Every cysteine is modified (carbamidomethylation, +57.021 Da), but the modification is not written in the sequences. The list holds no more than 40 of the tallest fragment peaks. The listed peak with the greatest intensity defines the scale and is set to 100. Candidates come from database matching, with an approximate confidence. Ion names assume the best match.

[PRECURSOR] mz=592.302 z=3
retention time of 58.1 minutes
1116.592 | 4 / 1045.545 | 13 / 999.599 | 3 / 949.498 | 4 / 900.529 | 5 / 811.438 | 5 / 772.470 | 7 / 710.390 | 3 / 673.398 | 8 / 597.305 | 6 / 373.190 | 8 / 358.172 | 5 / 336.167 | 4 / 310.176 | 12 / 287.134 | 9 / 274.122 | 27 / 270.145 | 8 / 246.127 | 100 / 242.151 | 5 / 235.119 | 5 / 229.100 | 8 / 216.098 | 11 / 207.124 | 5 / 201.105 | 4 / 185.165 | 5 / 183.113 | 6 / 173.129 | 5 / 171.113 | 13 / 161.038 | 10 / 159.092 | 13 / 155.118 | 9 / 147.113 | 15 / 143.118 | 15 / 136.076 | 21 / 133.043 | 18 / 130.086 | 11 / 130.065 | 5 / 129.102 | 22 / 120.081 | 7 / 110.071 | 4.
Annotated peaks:
y1 +K: 147.113
y2 +Y: 310.176
y4 +TW: 597.305
y5 +I: 710.390
y6 +T: 811.438
y8 +PH: 1045.545
y9 +A: 1116.592
b2 +CL: 274.122
b3 +V: 373.190
y1-H2O: 129.102
y1-NH3: 130.086
a1: 133.043
a2: 246.127
internal-VA-CO: 143.118
internal-VA: 171.113
internal-PH-CO: 207.124
internal-SQ: 216.098
internal-PH: 235.119
internal-ASQ: 287.134
internal-PHT: 336.167
internal-ASQA: 358.172
imm H: 110.071
imm Y: 136.076
imm W: 159.092
Peptide call: CLVASQAPHTITWYK
Assignment confidence: almost certain
Other contenders: none close
Modified residues: only the fixed ones
Theoretical neutral mass: 1773.8872 Da
Precursor neutral mass: 1773.884 Da
Stretches of unproven order: C1-L2, A4-Q6, P8-H9, T12-W13

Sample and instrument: Material from Homo sapiens was analysed. The sample: clinical group: histologically normal; time: adult; material: heart; extract: basic reversed-phase peptide fractionation; method: basic reversed-phase fractionation, LTQ Orbitrap Elite; fraction: 17. These are HCD spectra.